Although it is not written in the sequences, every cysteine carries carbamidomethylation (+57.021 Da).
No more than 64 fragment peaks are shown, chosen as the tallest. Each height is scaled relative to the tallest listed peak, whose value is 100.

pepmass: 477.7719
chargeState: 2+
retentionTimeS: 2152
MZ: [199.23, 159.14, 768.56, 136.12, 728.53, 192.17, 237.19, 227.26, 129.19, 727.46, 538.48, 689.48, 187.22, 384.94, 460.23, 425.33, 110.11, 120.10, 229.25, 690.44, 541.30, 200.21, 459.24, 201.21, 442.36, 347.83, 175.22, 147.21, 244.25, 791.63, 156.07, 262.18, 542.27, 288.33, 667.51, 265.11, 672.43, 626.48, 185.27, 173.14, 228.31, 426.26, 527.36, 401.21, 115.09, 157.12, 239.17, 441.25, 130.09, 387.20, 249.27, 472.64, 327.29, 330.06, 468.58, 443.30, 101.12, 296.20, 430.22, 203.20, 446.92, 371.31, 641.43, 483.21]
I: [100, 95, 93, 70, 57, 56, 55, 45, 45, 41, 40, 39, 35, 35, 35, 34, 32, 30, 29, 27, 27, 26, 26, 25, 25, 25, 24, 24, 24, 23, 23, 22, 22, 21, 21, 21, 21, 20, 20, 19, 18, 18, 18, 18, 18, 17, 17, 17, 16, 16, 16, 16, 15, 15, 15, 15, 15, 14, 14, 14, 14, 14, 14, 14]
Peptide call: SVTELHLR
ID confidence: 0.99
Alternatives: none
Mass error: -0.2 ppm | Matched intensity: 24% | Bond coverage: 4 of 7 | Protein: Citrate lyase, beta subunit (DR_2206, Q9RSB9) | Location: 100-107 | Taxon: Deinococcus radiodurans | Observed mass: 953.529 Da | Order not fixed by the main ion series: S1-V2, T3-E4, H6-L7
Interpreted peaks:
* 110.11 = immonium H
* 159.14 = a2
* 175.22 = y1
* 187.22 = b2
* 288.33 = y2 or b3
* 384.94 = y6²⁺
* 425.33 = y3
* 538.48 = y4
* 667.51 = y5 or b6
* 768.56 = y6

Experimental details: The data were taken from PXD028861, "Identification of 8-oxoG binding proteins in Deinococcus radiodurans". The sample originates from Deinococcus radiodurans R1 = ATCC 13939 = DSM 20539. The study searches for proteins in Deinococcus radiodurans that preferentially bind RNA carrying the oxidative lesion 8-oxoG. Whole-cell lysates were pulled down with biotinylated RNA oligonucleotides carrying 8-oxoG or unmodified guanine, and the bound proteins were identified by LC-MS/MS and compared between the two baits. The sample: strain: R1 (ATCC 13939); material: whole-cell lysate; genotype: wild type; treatment: 8-oxoG-modified RNA bait; medium: TGY; time: harvested at OD600 0.8; extract: RNA affinity pull-down eluate. Enzyme: trypsin. How were the ions fragmented? By HCD. Fragment tolerance: 0.5 m/z.